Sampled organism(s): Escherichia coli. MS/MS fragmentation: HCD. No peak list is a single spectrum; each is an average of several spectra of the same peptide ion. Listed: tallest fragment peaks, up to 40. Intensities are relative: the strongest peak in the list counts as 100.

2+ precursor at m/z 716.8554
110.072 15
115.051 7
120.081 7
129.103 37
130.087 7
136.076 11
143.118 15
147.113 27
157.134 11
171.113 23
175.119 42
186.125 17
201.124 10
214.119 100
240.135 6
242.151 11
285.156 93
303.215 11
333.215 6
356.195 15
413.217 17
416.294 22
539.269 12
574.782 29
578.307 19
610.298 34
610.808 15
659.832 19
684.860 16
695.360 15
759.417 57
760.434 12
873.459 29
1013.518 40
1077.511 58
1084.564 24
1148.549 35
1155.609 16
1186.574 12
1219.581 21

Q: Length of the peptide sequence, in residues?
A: It has 13 residues.

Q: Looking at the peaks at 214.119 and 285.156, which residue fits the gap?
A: They sit 71.037 apart, and that matches alanine (A) (residue mass 71.037).

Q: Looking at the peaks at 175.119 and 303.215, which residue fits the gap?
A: Taking the difference yields 128.096, in agreement with lysine (K), residue mass 128.095.

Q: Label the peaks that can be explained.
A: 214.119 is b2, 285.156 is b3, 1077.511 is y9, 759.417 is y6, 175.119 is y1, 1013.518 is y9-CH4SO, 1148.549 is y10, 610.298 is y11 2+, 574.782 is y10 2+, 873.459 is y7, 1084.564 is y10-CH4SO, 171.113 is internal VA, 416.294 is y3, 1219.581 is y11, 659.832 is y12 2+, 578.307 is y11-CH4SO 2+, 413.217 is b5, 186.125 is a2, 1155.609 is y11-CH4SO, 684.860 is p-CH4SO 2+, 610.808 is y11 2+ M+1, 356.195 is b4, 143.118 is internal VA-CO, 539.269 is y9 2+, 242.151 is internal VAA, 303.215 is y2, 115.051 is b1

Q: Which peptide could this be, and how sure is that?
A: (carb)-AVAAGM(ox)NPMDLKR (near certain, 99%)

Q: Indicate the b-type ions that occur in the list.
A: b1, b2, b3, b4 and b5.

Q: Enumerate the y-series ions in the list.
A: y1, y2, y3, y6, y7, y9, y10, y11 and y12.

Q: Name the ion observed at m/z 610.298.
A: That peak, m/z 610.298, is y11 2+: the last 11 residues (AAGMNPMDLKR), charge 2+.

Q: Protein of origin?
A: Chaperonin GroEL (groEL, P0A6F5), residues 106 to 118.